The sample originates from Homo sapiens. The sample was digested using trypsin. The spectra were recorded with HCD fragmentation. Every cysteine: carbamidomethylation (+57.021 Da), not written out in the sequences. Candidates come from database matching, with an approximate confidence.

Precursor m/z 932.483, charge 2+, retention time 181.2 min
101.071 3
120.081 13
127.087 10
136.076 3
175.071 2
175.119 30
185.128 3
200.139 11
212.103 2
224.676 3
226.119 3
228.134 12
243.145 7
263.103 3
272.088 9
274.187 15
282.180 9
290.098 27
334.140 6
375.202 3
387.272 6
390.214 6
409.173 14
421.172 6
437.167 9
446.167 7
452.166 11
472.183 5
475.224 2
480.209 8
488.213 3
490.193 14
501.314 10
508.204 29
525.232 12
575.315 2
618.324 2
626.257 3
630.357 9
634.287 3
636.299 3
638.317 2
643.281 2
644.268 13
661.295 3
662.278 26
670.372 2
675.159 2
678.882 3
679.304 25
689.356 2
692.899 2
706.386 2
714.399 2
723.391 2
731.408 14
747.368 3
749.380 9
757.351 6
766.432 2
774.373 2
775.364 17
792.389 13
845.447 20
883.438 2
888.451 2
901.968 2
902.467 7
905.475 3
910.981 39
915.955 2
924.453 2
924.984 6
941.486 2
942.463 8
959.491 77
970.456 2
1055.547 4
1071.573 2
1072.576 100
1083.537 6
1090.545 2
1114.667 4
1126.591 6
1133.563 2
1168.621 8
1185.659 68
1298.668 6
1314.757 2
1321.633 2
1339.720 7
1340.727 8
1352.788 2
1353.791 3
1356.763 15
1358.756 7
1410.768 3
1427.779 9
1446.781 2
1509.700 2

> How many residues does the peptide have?
It has 16 residues.

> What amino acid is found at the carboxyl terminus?
Arginine, i.e. R.

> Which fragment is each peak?
120.081 [imm F] | 175.071 [b2] | 175.119 [y1] | 200.139 [int(IN-CO)] | 228.134 [int(IN)] | 243.145 [int(AK(+43.01))] | 263.103 [int(DF)] | 272.088 [b3-H2O] | 274.187 [y2] | 290.098 [b3] | 334.140 [int(DFA)] | 387.272 [y3] | 390.214 [int(FAK(+43.01))] | 409.173 [a4] | 421.172 [int(SDFA)] | 437.167 [b4] | 480.209 [a5] | 490.193 [b5-H2O] | 501.314 [y4] | 508.204 [b5] | 630.357 [y5] | 661.295 [b6-H2O] | 662.278 [b6-NH3] | 670.372 [y11-NH3^2] | 678.882 [y11^2] | 679.304 [b6] | 714.399 [y12^2] | 731.408 [y6] | 774.373 [b7-H2O] | 775.364 [b7-NH3] | 792.389 [b7] | 845.447 [y7] | 888.451 [b8-NH3] | 905.475 [b8] | 941.486 [y8-H2O] | 942.463 [y8-NH3] | 959.491 [y8] | 1055.547 [y9-NH3] | 1072.576 [y9] | 1133.563 [b10] | 1185.659 [y10] | 1356.763 [y11] | 1410.768 [y12-NH3]

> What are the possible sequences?
SSDFAK(+43.01)IINNTENLVR
Estimated confidence: near certain, 99%
Could also be: none